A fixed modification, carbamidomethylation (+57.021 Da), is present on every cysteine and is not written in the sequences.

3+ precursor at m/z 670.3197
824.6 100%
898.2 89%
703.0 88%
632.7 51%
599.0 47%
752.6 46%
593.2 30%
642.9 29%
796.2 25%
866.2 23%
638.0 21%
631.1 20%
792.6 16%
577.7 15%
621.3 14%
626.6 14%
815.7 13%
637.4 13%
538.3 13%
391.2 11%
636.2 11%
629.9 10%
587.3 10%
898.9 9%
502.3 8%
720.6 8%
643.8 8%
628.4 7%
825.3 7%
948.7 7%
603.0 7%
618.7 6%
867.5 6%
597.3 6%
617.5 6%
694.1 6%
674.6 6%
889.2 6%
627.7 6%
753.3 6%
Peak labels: [(391.2, "y3 +PM[+15.9949]K"), (538.3, "y4 +F"), (866.2, "y7 +AQE"), (631.1, "y11^2+"), (674.6, "y12^2+ +S"), (703.0, "y13^2+ +G"), (752.6, "y14^2+ +V"), (796.2, "y15^2+ +S"), (824.6, "y16^2+ +G"), (898.2, "y17^2+ +M[+15.9949]"), (948.7, "y18^2+ +T"), (632.7, "y18^3+"), (587.3, "b6-H2O"), (502.3, "y8^2+ or y14^3+"), (599.0, "y17^3+ or b13-H2O^2+")]
Leading candidate: LTM[+15.9949]GSVGSGVTHAQEFPM[+15.9949]K
Certainty: high
Runners-up: n/a
Modifications: oxidation on M3 and oxidation on M18; Theoretical neutral mass: 2007.9394 Da; From protein: Leucine zipper putative tumor suppressor 3 (Lzts3, A2AHG0); Residues: 65-83

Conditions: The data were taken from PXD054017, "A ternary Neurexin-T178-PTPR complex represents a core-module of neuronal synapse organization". Species in the dataset: Mus musculus and Rattus norvegicus. Proteins were digested with trypsin. Which fragmentation method? CID. Low-resolution MS/MS; allow 0.5 m/z on fragment masses.